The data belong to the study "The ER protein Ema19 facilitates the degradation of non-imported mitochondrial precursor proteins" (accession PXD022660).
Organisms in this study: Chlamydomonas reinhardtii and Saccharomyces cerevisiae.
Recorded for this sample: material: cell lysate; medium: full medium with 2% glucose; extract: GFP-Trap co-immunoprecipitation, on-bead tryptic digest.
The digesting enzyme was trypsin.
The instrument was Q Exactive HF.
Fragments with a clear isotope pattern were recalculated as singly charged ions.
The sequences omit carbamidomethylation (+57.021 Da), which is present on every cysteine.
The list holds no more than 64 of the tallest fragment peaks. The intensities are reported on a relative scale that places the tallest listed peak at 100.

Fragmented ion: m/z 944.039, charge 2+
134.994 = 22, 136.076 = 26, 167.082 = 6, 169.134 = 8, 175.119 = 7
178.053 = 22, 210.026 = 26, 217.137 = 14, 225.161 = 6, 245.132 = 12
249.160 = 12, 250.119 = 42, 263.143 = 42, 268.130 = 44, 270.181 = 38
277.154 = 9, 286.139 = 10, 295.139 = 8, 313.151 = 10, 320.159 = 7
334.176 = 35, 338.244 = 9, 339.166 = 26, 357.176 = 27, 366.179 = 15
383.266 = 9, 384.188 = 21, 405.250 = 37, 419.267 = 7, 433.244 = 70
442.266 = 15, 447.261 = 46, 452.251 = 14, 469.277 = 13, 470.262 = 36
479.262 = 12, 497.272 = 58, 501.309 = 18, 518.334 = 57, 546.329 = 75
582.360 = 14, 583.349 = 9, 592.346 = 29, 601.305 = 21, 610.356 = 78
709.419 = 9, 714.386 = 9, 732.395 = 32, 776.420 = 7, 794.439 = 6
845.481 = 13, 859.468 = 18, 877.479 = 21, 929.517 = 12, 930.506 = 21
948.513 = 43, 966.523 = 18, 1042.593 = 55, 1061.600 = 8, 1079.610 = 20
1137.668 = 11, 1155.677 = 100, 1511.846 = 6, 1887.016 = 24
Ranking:
1) VGLYIPGGTAILPSTALML (confident)
Source protein: Histidine biosynthesis trifunctional protein (HIS4, P00815)
Neutral mass: 1886.063 Da
Specificity: one end was not made by the enzyme
Order taken from the database: V1-L3, P6-A10, P13-T15, M18-L19
Ion assignments:
m/z 263.143: y2 +ML
m/z 447.261: y4 +AL
m/z 732.395: y7 +PST
m/z 845.481: y8 +L
m/z 270.181: b3 +VGL
m/z 433.244: b4 +Y
m/z 546.329: b5 +I
m/z 929.517: b10
m/z 1042.593: b11 +I
m/z 1155.677: b12 +L
m/z 1511.846: b16
m/z 245.132: y2-H2O
m/z 714.386: y7-H2O
m/z 1137.668: b12-H2O
m/z 405.250: a4
m/z 518.334: a5
m/z 268.130: PST-H2O internal
m/z 286.139: PST internal
m/z 313.151: PGGT internal
m/z 334.176: GLY internal
m/z 357.176: PSTA internal
m/z 384.188: PGGTA internal
m/z 470.262: PSTAL internal
m/z 497.272: PGGTAI internal
m/z 601.305: PSTALM internal
m/z 136.076: immonium Y